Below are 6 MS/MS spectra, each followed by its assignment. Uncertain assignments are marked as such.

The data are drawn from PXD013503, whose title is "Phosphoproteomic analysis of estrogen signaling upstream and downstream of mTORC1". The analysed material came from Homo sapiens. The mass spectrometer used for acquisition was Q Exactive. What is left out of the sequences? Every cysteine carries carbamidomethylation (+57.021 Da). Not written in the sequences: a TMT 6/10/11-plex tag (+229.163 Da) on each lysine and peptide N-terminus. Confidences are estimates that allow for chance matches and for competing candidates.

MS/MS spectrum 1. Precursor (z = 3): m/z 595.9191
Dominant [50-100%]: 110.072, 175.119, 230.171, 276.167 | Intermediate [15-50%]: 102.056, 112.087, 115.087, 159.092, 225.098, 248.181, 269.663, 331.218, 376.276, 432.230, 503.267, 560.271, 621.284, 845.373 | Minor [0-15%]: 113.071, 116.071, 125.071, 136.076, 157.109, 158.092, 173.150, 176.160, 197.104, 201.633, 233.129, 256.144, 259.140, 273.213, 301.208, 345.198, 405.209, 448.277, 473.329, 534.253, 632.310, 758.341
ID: TCS[Phospho]PWSHSEETR
P(correct): 0.98
Modifications: phosphorylation on S3; Precursor mass error: -2.1 ppm; Intensity explained: 67%; Backbone bonds with an ion: 8 of 11; Residues whose order the peaks leave open: C2-W5
Peak assignments: {"y1 +R": 175.119, "y2 +T": 276.167, "y3 +E": 405.209, "y4 +E": 534.253, "y5 +S": 621.284, "y6 +H": 758.341, "y7 +S": 845.373, "b1 +T": 331.218, "y1-H2O": 157.109, "y1-NH3": 158.092, "y2-NH3": 259.140, "b3-H3PO4": 560.271, "int SH-CO": 197.104, "int SH": 225.098, "imm. E": 102.056, "imm. H": 110.072, "imm. R-NH3": 112.087, "imm. W": 159.092, "cleaved tag": 230.171}

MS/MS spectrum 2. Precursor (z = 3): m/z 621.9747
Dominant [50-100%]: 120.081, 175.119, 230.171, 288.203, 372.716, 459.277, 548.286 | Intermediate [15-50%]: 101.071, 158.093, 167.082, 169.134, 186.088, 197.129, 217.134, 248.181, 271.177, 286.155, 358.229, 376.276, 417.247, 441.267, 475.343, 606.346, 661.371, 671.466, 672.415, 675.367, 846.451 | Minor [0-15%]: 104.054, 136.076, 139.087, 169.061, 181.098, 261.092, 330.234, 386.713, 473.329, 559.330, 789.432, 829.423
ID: QTFS[Phospho]PFGQIMEIR isolated at M+1
P(correct): 0.99
Modifications: phosphorylation on S4; Intensity explained: 65%; Backbone bonds with an ion: 10 of 12; Residues whose order the peaks leave open: S4-F6
Peak assignments: {"y1 +R": 175.119, "y2 +I": 288.203, "y3 +E": 417.247, "y4 +M": 548.286, "y5 +I": 661.371, "y6 +Q": 789.432, "y7 +G": 846.451, "b1 +Q": 358.229, "b2 +T": 459.277, "b3 +F": 606.346, "y1-NH3": 158.093, "y2-NH3": 271.177, "y7-NH3": 829.423, "b2-H2O": 441.267, "b4-H3PO4": 675.367, "a1": 330.234, "int GQ": 186.088, "int ME": 261.092, "imm. Q": 101.071, "imm. M": 104.054, "imm. F": 120.081, "cleaved tag": 230.171}

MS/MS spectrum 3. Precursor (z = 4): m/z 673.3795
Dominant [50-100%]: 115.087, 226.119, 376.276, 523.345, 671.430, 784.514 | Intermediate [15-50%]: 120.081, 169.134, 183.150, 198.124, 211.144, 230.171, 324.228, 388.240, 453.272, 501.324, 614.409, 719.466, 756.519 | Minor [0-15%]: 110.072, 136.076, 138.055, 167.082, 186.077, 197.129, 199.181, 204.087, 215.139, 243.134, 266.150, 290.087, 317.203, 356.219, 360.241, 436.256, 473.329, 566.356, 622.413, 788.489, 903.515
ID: SAILGLPQPLLELNDS[Phospho]PVFK isolated at M+1
P(correct): 0.98
Modifications: phosphorylation on S16; Intensity explained: 87%; Backbone bonds with an ion: 10 of 19; Residues whose order the peaks leave open: P7-S16
Peak assignments: {"y1 +K": 376.276, "y2 +F": 523.345, "y3 +V": 622.413, "y4 +P": 719.466, "b1 +S": 317.203, "b2 +A": 388.240, "b3 +I": 501.324, "b4 +L": 614.409, "b5 +G": 671.430, "b6 +L": 784.514, "y5-H3PO4": 788.489, "y6-H3PO4": 903.515, "a3": 473.329, "a6": 756.519, "int PV-CO": 169.134, "int LP-CO": 183.150, "int PV": 197.129, "int PQ-CO": 198.124, "int LP": 211.144, "int LE-CO": 215.139, "int PQ": 226.119, "int LE": 243.134, "int PLL": 324.228, "int LLE": 356.219, "int LPQP": 436.256, "int PLLE": 453.272, "int PLLEL": 566.356, "imm. F": 120.081, "cleaved tag": 230.171}

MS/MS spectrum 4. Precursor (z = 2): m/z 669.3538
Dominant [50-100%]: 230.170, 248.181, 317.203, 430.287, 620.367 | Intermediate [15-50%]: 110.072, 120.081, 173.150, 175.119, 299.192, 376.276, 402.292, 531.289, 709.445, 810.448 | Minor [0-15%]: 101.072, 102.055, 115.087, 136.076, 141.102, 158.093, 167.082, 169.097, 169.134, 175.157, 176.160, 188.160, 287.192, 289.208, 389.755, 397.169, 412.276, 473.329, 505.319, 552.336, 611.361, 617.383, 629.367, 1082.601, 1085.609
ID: no confident match

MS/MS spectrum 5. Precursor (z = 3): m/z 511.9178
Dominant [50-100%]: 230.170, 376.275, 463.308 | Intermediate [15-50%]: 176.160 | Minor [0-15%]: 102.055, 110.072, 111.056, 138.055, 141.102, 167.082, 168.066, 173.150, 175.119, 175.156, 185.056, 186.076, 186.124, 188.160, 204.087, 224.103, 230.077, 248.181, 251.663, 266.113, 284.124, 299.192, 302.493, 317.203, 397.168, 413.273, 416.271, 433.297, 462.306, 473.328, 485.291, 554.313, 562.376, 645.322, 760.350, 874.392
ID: SVS[Phospho]CDNVSK
P(correct): 0.98
Modifications: phosphorylation on S3; Precursor mass error: +0.3 ppm; Intensity explained: 59%; Backbone bonds with an ion: 5 of 8; Residues whose order the peaks leave open: S3-N6
Peak assignments: {"y1 +K": 376.275, "y2 +S": 463.308, "y3 +V": 562.376, "b1 +S": 317.203, "b2 +V": 416.271, "b3-H3PO4": 485.291, "b4-H3PO4": 645.322, "b5-H3PO4": 760.350, "b6-H3PO4": 874.392, "int DN": 230.077, "cleaved tag": 230.170}

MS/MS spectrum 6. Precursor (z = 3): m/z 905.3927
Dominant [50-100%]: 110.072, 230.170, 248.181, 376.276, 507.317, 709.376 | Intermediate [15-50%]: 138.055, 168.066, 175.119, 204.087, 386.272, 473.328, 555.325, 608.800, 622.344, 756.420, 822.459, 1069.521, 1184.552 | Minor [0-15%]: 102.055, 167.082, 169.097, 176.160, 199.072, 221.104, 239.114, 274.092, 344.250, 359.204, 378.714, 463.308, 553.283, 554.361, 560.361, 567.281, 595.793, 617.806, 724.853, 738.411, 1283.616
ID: no reliable match